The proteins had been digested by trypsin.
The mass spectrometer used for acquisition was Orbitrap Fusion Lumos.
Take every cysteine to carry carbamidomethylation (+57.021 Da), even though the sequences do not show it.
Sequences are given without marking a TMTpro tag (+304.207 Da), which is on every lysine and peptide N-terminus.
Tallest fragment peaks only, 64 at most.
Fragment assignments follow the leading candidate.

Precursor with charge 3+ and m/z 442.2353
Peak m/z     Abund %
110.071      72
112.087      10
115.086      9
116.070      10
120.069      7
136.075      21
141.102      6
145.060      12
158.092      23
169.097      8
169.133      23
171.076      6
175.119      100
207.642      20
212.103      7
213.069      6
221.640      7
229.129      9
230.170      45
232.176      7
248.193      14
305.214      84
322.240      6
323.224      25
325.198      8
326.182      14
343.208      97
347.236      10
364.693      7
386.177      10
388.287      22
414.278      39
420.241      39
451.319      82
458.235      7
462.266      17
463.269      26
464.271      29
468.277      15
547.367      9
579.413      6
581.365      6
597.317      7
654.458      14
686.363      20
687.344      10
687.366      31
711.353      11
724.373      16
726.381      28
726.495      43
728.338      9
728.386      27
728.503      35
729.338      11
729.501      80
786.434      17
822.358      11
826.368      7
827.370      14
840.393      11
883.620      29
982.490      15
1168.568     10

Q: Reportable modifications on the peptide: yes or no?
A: No, none to report.

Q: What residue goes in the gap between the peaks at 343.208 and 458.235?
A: Subtraction gives 115.027, which matches the residue mass of aspartate (D) (115.027).

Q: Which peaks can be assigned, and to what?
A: y(1) 175.119; y(3) 343.208; y(4) 458.235; y(6) 2+ 364.693; b(1) 468.277; b(2) 597.317; b(5) 982.490; y(1)-NH3 158.092; y(2)-NH3 229.129; y(3)-H2O 325.198; y(3)-NH3 326.182; y(7)-NH3 840.393; int. NRD 386.177; Imm-R-NH3 112.087; Imm-Y 136.075; whole tag 305.214

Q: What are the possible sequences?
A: YENRDPAR (almost certain)

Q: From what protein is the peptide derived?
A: BCLAF1 and THRAP3 family member 3 (Bclaf3, A2AG58), residues 245 to 252.

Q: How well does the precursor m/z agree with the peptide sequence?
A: The expected m/z is 442.2358, making the error -1.2 ppm.

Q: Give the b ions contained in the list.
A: b1, b2 and b5.

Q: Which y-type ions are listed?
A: y1, y3, y4 and y6.